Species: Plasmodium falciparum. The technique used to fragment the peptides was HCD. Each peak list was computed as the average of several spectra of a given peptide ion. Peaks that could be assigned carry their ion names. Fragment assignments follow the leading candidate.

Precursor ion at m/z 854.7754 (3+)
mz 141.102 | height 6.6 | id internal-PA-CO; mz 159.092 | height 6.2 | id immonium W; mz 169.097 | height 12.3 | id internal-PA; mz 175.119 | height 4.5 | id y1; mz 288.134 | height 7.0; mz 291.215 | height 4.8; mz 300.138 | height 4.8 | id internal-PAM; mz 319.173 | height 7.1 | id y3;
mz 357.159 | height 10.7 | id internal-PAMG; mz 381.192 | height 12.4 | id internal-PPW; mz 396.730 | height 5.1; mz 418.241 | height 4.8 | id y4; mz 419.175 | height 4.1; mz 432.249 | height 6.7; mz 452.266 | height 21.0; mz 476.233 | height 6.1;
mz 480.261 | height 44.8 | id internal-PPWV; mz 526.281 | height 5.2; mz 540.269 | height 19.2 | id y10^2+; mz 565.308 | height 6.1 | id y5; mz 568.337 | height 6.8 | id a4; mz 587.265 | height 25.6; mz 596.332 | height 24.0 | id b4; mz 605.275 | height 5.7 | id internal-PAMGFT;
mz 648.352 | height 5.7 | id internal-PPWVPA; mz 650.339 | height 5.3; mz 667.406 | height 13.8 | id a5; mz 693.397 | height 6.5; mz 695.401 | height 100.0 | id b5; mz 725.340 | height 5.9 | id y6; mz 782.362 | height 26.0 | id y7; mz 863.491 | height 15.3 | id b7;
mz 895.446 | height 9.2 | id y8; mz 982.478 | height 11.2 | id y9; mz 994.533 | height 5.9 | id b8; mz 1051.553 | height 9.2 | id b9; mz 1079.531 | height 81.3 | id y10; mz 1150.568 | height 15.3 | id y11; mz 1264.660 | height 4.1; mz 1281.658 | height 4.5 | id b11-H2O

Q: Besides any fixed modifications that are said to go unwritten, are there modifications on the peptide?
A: Yes, modified as follows: an iTRAQ 4-plex tag on the N-terminus and carbamidomethylation on C18.

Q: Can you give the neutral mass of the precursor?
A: Neutral mass: 2561.304 Da; formula: (m/z − 1.00728) × 3.

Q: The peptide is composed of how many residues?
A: 23 residues in total.

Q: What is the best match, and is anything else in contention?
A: (itraq4)-APPWVPAMGFTLAPSLGC(cam)FVGSR
Chance of being right: 0.99

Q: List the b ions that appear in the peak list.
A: b4, b5, b7, b8 and b9.

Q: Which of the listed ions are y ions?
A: y1, y3, y4, y5, y6, y7, y8, y9, y10 and y11.

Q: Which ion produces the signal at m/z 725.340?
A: The peak at m/z 725.340 is y6: the last 6 residues (CFVGSR), charge 1+.